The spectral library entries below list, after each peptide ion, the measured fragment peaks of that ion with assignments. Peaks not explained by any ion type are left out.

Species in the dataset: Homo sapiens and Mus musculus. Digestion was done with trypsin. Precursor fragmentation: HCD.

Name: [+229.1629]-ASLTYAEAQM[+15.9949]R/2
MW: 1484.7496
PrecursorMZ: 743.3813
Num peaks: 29
136.076 3 Y immonium
158.092 4 y1-NH3
175.119 11 y1
230.170 33 tag ion
258.156 2 y2-CH4SO
273.212 7 a1
301.207 11 b1
352.163 2 y6-H2O++
360.246 3 a2
388.240 10 b2
457.253 10 y4-CH4SO
473.328 4 a3
501.323 6 b3
584.362 3 b4-H2O
602.372 11 b4
657.330 2 y6-CH4SO
711.384 100 precursor-CH4SO++
737.440 5 a5
747.424 3 b5-H2O
765.436 10 b5
820.396 3 y7-CH4SO
836.472 10 b6
921.441 5 y8-CH4SO
937.523 3 a7
965.513 15 b7
1034.524 3 y9-CH4SO
1036.547 8 b8
1121.560 8 y10-CH4SO
1164.607 3 b9
Confidence in the match: 99%

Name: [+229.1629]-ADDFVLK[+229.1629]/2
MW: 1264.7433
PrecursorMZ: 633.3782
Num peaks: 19
120.080 5 F immonium
230.170 100 tag ion
273.212 11 a1
301.207 13 b1
376.276 56 y1
416.234 33 b2
489.359 35 y2
531.261 80 b3
588.429 12 y3
624.372 9 precursor-H2O++
650.336 4 a4
678.329 38 b4
735.497 35 y4
749.402 13 a5
777.398 37 b5
850.520 16 y5
862.482 4 a6
890.478 20 b6
965.546 8 y6
Confidence in the match: 99%

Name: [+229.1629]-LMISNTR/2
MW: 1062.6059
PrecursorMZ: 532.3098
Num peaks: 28
112.086 5 R-NH3 immonium
158.091 15 y1-NH3
175.118 63 y1
217.136 6 internal MI-CO
230.169 100 tag ion
245.131 6 internal MI
259.139 15 y2-NH3
276.165 8 y2
303.129 4 internal SNT
315.258 19 a1
343.253 38 b1
373.182 8 y3-NH3
390.209 4 y3
446.298 8 a2
460.214 7 y4-NH3
474.293 62 b2
477.239 11 y4
523.304 14 precursor-H2O++
523.798 8 precursor-NH3++
559.382 8 a3
587.377 35 b3
590.323 12 y5
656.398 10 b4-H2O
674.408 32 b4
721.363 37 y6
760.459 6 a5
770.439 8 b5-H2O
788.451 19 b5
Confidence in the match: 99%

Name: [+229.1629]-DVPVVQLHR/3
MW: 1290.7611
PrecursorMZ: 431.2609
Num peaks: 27
110.071 10 H immonium
158.092 4 y1-NH3
169.132 2 internal VP-CO
175.118 30 y1
197.128 2 internal VP
228.134 3 internal VQ
230.169 29 tag ion
251.150 8 internal LH
268.651 4 y4-NH3++
295.150 8 y2-NH3
312.177 9 y2
317.201 11 a1
345.197 29 b1
408.235 2 y3-NH3
416.270 18 a2
425.261 16 y3
444.265 100 b2
535.307 4 y4-H2O
536.296 8 y4-NH3
541.317 16 b3
553.320 27 y4
612.391 9 a4
635.362 3 y5-NH3
640.386 32 b4
652.388 21 y5
739.457 3 b5
751.454 3 y6
Confidence in the match: 99%